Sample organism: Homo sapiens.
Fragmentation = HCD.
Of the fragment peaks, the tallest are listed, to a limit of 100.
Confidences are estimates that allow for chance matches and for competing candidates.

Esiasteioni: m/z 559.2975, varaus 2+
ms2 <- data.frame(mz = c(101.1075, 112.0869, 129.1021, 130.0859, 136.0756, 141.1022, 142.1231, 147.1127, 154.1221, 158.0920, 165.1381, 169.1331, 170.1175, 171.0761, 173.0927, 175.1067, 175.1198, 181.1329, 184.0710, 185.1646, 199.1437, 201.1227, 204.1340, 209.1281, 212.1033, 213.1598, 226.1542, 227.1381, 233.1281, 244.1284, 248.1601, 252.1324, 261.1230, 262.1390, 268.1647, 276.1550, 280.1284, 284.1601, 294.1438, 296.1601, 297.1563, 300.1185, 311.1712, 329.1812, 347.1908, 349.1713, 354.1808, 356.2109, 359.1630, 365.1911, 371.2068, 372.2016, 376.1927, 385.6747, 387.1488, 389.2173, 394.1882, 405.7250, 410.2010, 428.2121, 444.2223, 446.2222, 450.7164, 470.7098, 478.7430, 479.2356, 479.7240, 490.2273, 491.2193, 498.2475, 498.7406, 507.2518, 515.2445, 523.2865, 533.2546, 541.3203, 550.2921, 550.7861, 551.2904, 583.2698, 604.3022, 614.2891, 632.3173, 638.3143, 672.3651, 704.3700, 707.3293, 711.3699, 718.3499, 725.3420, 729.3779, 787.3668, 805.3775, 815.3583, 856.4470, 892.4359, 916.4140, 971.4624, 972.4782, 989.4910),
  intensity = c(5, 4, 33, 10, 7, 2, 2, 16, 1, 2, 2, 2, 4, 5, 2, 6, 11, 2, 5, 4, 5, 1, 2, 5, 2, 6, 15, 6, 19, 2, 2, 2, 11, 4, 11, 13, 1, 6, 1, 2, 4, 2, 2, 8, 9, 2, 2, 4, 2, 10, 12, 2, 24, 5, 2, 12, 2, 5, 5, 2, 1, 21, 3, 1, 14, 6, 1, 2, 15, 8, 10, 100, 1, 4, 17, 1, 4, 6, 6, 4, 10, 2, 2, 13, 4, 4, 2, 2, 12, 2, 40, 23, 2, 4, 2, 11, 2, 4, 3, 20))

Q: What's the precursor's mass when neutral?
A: The expression (m/z − 1.00728) × 2 evaluates to 1116.580 Da.

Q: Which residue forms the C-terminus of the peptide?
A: That is lysine (K).

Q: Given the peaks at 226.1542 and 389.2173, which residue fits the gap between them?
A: Measured gap 163.0631 versus residue mass 163.0633: a match to tyrosine (Y).

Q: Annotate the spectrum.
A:
729.3779,y_7
129.1021,y_1-H2O
446.2222,y_4
989.4910,y_9
533.2546,y_5
147.1127,y_1
226.1542,b_2
371.2068,b_3-H2O
389.2173,b_3
892.4359,y_8
130.0859,y_1-NH3
365.1911,y_7++
136.0756,immonium Y
551.2904,prec-NH3++ iso1
284.1601,internal-PVS
550.7861,prec-NH3++
209.1281,b_2-NH3
101.1075,a_1
262.1390,y_2
583.2698,internal-PVSPSD
672.3651,b_6
550.2921,prec-H2O++
711.3699,y_7-H2O
428.2121,y_4-H2O
349.1713,y_3
632.3173,y_6
244.1284,y_2-H2O
856.4470,b_8
300.1185,internal-PSD
387.1488,internal-SPSD
515.2445,y_5-H2O

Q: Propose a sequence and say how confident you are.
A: KPYPVSPSDK
Confidence: 99%

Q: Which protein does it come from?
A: Isoleucine--tRNA ligase, cytoplasmic (IARS1, P41252), residues 1042 to 1051.